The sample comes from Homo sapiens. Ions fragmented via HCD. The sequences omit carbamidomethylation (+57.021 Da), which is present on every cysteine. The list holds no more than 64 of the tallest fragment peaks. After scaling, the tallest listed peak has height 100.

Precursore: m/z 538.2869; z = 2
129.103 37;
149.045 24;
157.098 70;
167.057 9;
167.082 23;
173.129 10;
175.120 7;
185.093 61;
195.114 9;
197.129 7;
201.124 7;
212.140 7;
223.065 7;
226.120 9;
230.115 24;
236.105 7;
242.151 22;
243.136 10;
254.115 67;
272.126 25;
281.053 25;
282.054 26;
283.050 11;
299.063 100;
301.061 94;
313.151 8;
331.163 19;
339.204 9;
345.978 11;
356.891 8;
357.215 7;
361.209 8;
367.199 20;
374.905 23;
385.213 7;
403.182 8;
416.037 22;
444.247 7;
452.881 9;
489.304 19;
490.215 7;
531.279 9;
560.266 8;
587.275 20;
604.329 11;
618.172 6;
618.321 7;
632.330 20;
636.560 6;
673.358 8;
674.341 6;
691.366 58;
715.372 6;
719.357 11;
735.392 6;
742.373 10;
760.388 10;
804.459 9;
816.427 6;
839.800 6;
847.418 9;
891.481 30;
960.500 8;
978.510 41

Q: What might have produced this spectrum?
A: PSSLSDKTQL (firm, 99%)

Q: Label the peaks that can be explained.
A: 361.209 -> y3, 489.304 -> y4, 604.329 -> y5, 691.366 -> y6, 804.459 -> y7, 891.481 -> y8, 978.510 -> y9, 185.093 -> b2, 272.126 -> b3, 385.213 -> b4, 587.275 -> b6, 715.372 -> b7, 816.427 -> b8, 242.151 -> y2-18, 243.136 -> y2-17, 673.358 -> y6-18, 674.341 -> y6-17, 960.500 -> y9-18, 167.082 -> b2-18, 254.115 -> b3-18, 367.199 -> b4-18, 157.098 -> a2, 357.215 -> a4, 173.129 -> int. SL-28, 201.124 -> int. SL, 230.115 -> int. TQ, 313.151 -> int. SDK-18, 331.163 -> int. SDK, 403.182 -> int. SLSD, 444.247 -> int. LSDK

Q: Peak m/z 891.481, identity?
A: The ion observed at m/z 891.481 is y8. It represents the last 8 residues (SLSDKTQL), charge 1+.

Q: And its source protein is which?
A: Fermitin family homolog 3 (FERMT3, Q86UX7), residues 216 to 225.

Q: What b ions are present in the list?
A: b2, b3, b4, b6, b7 and b8.

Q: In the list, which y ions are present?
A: y3, y4, y5, y6, y7, y8 and y9.